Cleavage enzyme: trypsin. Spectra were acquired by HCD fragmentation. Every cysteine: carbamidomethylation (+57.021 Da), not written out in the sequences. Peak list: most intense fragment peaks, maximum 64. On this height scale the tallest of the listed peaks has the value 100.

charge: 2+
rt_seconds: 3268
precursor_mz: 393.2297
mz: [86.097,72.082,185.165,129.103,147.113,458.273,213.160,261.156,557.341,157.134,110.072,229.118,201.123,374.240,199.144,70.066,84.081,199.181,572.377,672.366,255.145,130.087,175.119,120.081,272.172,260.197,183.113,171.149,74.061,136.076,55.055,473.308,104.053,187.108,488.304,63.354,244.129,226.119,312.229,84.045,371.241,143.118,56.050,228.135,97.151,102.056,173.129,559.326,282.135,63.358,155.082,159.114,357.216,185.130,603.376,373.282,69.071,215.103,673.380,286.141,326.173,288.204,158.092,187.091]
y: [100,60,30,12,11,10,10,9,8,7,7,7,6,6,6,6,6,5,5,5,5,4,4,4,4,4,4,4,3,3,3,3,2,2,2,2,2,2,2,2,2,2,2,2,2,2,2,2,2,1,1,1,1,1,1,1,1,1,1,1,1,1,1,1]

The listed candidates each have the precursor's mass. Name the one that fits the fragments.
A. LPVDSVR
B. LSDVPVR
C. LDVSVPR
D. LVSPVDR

The answer is C, LDVSVPR. The number of matched b and y ions is 2 for A, 4 for B, 7 for C and 3 for D.

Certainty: confident
Identified fragments: 70.066 imm(P) | 72.082 imm(V) | 86.097 imm(L/I) | 158.092 y(1)-NH3 | 159.114 internal-VS-CO | 175.119 y(1) | 187.108 internal-VS | 201.123 a(2) | 215.103 internal-DV | 229.118 b(2) | 255.145 y(2)-NH3 | 272.172 y(2) | 371.241 y(3) | 458.273 y(4) | 557.341 y(5) | 672.366 y(6)
Probably co-isolated: LVVVLNK [z=2] - 147.113 y(1) | 213.160 b(2) | 261.156 y(2) | 312.229 b(3) | 374.240 y(3) | 473.308 y(4) | 572.377 y(5)